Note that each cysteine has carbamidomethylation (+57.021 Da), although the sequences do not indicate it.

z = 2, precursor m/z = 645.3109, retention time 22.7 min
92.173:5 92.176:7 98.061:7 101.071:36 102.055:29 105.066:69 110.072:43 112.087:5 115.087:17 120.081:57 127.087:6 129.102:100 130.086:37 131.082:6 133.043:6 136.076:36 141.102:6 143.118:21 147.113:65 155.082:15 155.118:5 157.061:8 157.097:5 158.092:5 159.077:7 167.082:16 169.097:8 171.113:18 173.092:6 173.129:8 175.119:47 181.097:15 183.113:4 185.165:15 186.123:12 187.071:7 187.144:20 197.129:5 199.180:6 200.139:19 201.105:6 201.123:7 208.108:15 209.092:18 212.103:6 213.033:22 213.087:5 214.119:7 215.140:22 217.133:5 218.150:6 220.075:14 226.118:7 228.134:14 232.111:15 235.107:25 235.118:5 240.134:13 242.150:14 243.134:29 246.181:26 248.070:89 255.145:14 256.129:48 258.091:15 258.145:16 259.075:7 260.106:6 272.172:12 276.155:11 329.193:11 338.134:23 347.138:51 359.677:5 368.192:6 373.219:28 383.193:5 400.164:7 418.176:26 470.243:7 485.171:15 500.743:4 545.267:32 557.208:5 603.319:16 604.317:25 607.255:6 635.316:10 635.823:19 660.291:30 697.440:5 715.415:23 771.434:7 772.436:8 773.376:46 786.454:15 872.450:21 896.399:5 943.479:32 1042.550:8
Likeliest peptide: SCVAVLDGDTPR (confidence 99%)
Molecular formula: C52H88N16O20S; Theoretical neutral mass: 1288.6082 Da; Bond coverage: 9 of 11; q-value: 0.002; From protein: Chaperone protein DnaK (dnaK, B6EKA1); Taxon: Aliivibrio salmonicida; Neutral mass: 1288.607 Da; Termini: one end was not made by the enzyme; Residues whose order the peaks leave open: S1-C2, G8-D9
Peak identities:
112.087 → imm. R-17
133.043 → imm. C(cam)
158.092 → y1-17
175.119 → y1
220.075 → a2
248.070 → b2
255.145 → y2-17
272.172 → y2
347.138 → b3
373.219 → y3
400.164 → b4-18
418.176 → b4
545.267 → y5
660.291 → y6
773.376 → y7
872.450 → y8
943.479 → y9
1042.550 → y10

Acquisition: Source organism: Aliivibrio salmonicida LFI1238. Digestion was done with trypsin. Tandem mass spectra were obtained on Q Exactive by means of HCD fragmentation.